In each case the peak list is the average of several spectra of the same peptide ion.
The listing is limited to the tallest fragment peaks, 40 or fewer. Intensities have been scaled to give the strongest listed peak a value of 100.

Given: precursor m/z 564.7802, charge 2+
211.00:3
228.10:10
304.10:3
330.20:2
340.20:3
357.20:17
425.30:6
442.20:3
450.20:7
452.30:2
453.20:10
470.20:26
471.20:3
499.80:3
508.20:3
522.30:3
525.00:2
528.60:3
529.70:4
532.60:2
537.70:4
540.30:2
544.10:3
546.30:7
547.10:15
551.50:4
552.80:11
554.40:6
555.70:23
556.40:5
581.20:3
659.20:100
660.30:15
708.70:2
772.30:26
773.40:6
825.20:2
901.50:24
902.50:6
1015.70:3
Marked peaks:
304.10: y2
659.20: y5
330.20: y5^2+
772.30: y6
901.50: y7
508.20: y8^2+
228.10: b2
357.20: b3
470.20: b4
825.20: b7
544.10: y4-18
211.00: b2-17
340.20: b3-17
452.30: b4-18
453.20: b4-17
555.70: parent-18^2+
471.20: b4 isotope
660.30: y5 isotope
773.40: y6 isotope
902.50: y7 isotope
Peptide call: INELPEEER
Conf.: secure
Modifications: none
Chemical formula: C47H77N13O19
Calculated monoisotopic mass: 1127.5459 Da
Intensity explained: 75%
Bonds covered: 5 of 8
From protein: Paired amphipathic helix protein pst2 (pst2, O13919)
Order taken from the database: P5-E7, E8-R9

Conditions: The sample derives from Schizosaccharomyces pombe. Fragmented using CID. Fragment tolerance: 0.5 m/z.